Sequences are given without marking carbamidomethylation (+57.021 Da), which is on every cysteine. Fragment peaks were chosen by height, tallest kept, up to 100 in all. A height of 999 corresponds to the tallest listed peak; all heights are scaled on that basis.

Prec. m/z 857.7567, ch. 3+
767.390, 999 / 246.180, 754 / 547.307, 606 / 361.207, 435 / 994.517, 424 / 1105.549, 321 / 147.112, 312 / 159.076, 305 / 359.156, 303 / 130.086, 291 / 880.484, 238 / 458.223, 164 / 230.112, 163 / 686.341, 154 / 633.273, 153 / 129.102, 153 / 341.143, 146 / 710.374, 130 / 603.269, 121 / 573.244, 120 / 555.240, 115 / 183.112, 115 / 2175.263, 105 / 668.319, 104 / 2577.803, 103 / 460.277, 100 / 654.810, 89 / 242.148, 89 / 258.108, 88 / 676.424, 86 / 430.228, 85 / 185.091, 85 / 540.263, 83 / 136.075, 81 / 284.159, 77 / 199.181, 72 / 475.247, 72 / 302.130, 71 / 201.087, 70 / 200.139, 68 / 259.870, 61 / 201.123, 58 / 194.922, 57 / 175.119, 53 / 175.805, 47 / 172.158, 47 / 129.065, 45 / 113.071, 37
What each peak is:
147.112 → y1+
246.180 → y2+
361.207 → y3+
460.277 → y4+
547.307 → y5+
710.374 → y6+
767.390 → y7+
880.484 → y8+
994.517 → y9+
159.076 → b2+
230.112 → b3+
359.156 → b4+
458.223 → b5+
573.244 → b6+
686.341 → b7+
129.102 → y1-H2O+
130.086 → y1-NH3+
1105.549 → y10-NH3+
341.143 → b4-H2O+
555.240 → b6-H2O+
668.319 → b7-H2O+
430.228 → a5+
129.065 → int(GA)
201.087 → int(AE)
242.148 → int(LQ)
258.108 → int(GAE)
136.075 → Imm-Y
Rank 1: TGAEVDITGMTM[+15.9949]LLQNLGYSVDVK (tentative, 60%) or TGAEVDITGM[+15.9949]TMLLQNLGYSVDVK (tentative, 40%)
Protein: Caspase-1 (CASP1, P29466); Species: Homo sapiens; Neutral mass: 2570.248 Da

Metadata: organism=Homo sapiens. Proteolysis was carried out with trypsin. The fragments were produced by HCD.